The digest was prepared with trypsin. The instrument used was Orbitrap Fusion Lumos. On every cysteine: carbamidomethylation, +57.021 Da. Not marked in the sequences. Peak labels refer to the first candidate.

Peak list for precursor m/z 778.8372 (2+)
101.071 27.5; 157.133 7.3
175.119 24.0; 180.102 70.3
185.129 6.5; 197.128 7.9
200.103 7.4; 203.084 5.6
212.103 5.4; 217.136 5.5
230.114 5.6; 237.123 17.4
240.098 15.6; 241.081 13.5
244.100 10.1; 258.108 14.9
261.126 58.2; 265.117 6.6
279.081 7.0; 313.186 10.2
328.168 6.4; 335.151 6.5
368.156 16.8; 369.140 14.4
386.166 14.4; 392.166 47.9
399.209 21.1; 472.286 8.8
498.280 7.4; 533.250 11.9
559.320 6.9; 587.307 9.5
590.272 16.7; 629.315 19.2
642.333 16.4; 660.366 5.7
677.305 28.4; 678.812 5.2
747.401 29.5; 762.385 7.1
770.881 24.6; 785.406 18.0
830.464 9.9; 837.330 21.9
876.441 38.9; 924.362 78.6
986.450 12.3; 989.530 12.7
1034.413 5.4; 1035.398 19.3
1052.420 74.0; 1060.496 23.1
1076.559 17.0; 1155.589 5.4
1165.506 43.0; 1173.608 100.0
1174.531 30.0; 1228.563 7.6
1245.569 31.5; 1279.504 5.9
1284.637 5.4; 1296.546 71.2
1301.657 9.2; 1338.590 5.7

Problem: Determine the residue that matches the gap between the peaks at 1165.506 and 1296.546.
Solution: The peaks are 131.040 apart, matching methionine (M) with residue mass 131.040.

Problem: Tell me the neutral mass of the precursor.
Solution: Taking the proton mass 1.00728 off the m/z and then multiplying by 2 gives 1555.660 Da.

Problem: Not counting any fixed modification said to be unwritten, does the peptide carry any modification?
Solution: Yes, the peptide has oxidation on M2.

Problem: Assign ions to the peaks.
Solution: 175.119 (y1 +R) | 335.151 (y2 +C) | 533.250 (y4 +PT) | 590.272 (y5 +G) | 677.305 (y6 +S) | 837.330 (y7 +C) | 924.362 (y8 +S) | 1052.420 (y9 +Q) | 1165.506 (y10 +L) | 1296.546 (y11 +M) | 261.126 (b2 +LM[+15.9949]) | 392.166 (b3 +M) | 1034.413 (y9-H2O) | 1035.398 (y9-NH3) | 1279.504 (y11-NH3) | 197.128 (b2-CH4SO) | 328.168 (b3-CH4SO) | 101.071 (imm(Q))

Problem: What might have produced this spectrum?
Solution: LM[+15.9949]MLQSCSGPTCR
Estimated probability: 0.99
Close rivals: none close

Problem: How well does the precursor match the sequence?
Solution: Taking 778.8380 as the calculated m/z, the error equals -1.1 ppm.